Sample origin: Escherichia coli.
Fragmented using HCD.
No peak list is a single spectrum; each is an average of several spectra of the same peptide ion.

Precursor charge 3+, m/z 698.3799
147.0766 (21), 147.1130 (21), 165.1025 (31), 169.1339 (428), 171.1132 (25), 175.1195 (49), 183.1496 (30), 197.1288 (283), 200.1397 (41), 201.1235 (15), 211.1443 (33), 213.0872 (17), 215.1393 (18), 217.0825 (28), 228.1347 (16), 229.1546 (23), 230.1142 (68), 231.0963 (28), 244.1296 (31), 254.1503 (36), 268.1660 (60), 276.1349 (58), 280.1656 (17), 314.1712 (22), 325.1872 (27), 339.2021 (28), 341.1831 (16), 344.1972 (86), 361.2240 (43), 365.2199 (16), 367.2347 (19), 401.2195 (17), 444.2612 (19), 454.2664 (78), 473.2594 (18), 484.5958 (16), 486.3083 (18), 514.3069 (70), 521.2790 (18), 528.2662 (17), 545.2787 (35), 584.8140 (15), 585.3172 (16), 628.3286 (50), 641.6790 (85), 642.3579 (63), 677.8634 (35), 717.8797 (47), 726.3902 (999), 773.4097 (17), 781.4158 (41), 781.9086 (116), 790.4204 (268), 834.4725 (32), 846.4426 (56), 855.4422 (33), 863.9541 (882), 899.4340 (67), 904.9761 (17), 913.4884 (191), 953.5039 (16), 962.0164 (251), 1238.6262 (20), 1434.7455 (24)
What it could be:
#1 GLPVFQPVSLRPQENQQR, probability 0.99
PTMs: none; Formula: C92H149N29O27; Monoisotopic mass: 2092.1178 Da; Explained intensity: 85%; Residues the ladder does not order: G1-L2, P12-E14, N15-Q17
Labelled peaks: 175.12 is y1; 545.28 is y4; 899.43 is y7; 528.27 is y8²⁺; 584.81 is y9²⁺; 628.33 is y10²⁺; 677.86 is y11²⁺; 726.39 is y12²⁺; 790.42 is y13²⁺; 863.95 is y14²⁺; 913.49 is y15²⁺; 962.02 is y16²⁺; 641.68 is y16³⁺; 171.11 is b2; 268.17 is b3; 367.23 is b4; 514.31 is b5; 642.36 is b6; 1238.63 is y10-NH3; 1434.75 is y12-NH3; 717.88 is y12-NH3²⁺; 781.42 is y13-H2O²⁺; 781.91 is y13-NH3²⁺; 855.44 is y14-NH3²⁺; 904.98 is y15-NH3²⁺; 953.50 is y16-NH3²⁺; 486.31 is a5; 169.13 is PV-CO internal; 183.15 is LP-CO internal; 197.13 is PV internal; 201.12 is SL internal; 211.14 is LP internal; 276.13 is FQ internal; 325.19 is QPV internal; 344.20 is PVF internal; 585.32 is y9²⁺ 13C